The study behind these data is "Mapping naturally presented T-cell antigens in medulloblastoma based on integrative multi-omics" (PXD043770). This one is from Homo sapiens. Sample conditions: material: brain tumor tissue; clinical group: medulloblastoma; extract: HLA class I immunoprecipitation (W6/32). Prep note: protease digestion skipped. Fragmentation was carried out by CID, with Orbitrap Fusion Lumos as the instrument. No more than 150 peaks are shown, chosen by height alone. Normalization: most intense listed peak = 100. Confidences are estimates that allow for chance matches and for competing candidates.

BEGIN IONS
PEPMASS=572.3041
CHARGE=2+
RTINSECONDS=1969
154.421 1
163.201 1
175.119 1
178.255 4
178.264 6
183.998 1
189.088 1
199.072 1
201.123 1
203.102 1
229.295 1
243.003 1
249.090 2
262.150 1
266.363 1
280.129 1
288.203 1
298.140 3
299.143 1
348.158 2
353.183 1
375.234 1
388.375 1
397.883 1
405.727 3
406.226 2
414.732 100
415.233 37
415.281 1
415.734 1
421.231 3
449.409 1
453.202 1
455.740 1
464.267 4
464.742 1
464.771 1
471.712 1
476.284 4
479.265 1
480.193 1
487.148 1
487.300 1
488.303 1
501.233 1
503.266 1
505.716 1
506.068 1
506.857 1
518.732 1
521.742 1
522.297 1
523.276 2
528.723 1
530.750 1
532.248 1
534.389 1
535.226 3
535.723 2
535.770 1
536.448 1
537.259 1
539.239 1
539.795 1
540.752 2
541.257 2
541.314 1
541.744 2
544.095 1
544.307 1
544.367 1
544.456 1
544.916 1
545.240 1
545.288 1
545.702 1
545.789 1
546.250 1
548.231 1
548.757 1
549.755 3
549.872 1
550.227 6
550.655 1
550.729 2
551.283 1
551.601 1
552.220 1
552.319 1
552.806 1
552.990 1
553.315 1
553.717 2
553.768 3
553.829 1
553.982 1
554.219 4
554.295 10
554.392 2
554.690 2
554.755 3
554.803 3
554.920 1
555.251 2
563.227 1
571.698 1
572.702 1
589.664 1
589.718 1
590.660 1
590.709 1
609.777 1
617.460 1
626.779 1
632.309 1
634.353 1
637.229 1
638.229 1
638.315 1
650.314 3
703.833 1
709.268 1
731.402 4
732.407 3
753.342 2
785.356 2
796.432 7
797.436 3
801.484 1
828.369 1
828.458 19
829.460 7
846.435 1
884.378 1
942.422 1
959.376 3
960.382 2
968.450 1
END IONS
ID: ESVPPGTTISR
Match confidence: 90%
Elemental formula: C48H82N14O18; Calculated monoisotopic mass: 1142.5932 Da; Error: +0.4 ppm; Cleavages seen: 8 of 10; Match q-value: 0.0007; From protein: Polyamine-modulated factor 1 (PMF1, Q6P1K2); Position in protein: 24-34; Species: Homo sapiens; Observed mass: 1142.594 Da
Peak annotations: y(1) (175.119); a(2) (189.088); b(2)-H2O (199.072); int. IS (201.123); int. TT (203.102); y(2) (262.150); b(3)-H2O (298.140); b(3)-H2O isotope (299.143); int. PPGT (353.183); y(3) (375.234); y(8)-H2O^2 (405.727); y(8)-H2O^2 isotope (406.226); y(8)^2 (414.732); y(8)^2 isotope (415.233); y(8)^2 2nd isotope (415.734); y(9)^2 (464.267); y(9)^2 isotope (464.771); y(4) (476.284); y(6) (634.353); b(7)-H2O (650.314); y(7) (731.402); y(7) isotope (732.407); y(8) (828.458); y(8) isotope (829.460)